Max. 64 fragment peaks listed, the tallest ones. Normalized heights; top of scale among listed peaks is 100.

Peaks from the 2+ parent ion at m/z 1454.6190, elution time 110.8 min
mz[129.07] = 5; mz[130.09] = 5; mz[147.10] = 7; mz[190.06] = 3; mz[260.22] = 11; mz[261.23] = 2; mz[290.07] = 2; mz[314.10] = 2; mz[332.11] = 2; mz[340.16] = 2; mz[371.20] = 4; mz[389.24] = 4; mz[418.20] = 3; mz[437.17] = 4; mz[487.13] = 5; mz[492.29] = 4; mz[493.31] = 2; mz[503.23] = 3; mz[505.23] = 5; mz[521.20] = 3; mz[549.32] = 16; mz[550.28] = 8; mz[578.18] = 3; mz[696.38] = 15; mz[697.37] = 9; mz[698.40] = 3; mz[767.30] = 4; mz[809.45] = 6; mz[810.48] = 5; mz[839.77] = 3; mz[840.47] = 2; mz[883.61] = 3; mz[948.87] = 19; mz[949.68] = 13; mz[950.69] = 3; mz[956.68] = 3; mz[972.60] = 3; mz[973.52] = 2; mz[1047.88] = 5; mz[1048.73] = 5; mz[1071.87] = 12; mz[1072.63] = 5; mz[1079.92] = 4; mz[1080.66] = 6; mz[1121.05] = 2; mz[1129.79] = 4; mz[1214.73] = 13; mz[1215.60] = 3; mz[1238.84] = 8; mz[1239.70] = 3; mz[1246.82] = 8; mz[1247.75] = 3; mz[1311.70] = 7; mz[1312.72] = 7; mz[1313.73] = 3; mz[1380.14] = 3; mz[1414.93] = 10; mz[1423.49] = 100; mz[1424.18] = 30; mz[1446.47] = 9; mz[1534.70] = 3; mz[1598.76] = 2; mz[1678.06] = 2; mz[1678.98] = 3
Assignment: [+42.0106]-M[+15.9949]EDSMDMDMSPLRPQNYLFGCELK - possible, 60%; else [+42.0106]-MEDSM[+15.9949]DMDMSPLRPQNYLFGCELK - unlikely, 30%
The peaks do not settle the modification site.
From protein: Nucleophosmin (NPM1, P06748)
Location: 1-24
Taxon: Homo sapiens
Interpreted peaks under the best match:
y1-H2O: 129.07
y1: 147.10
b1: 190.06
y2: 260.22
y3-H2O: 371.20
y3: 389.24
y4: 492.29
b4-H2O: 503.23
b4: 521.20
y5: 549.32
y6: 696.38
y6 iso1: 697.37
b6: 767.30
y7: 809.45
y16^2: 948.87
y8: 972.60
y18^2: 1071.87
y10: 1214.73
y10 iso1: 1215.60
y11: 1311.70
y11 iso1: 1312.72
b12-H2O: 1423.49
precursor-NH3^2: 1446.47
y14: 1678.06

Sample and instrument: The sample was obtained from Homo sapiens. Recorded for this sample: strain: HEK293T; material: cells; extract: GFP-Trap immunoprecipitate, on-bead tryptic digest. Enzyme used for proteolysis: trypsin. Instrument: Orbitrap Fusion (fragmentation by HCD). Fragments were measured at unit resolution, so match them within 0.5 m/z.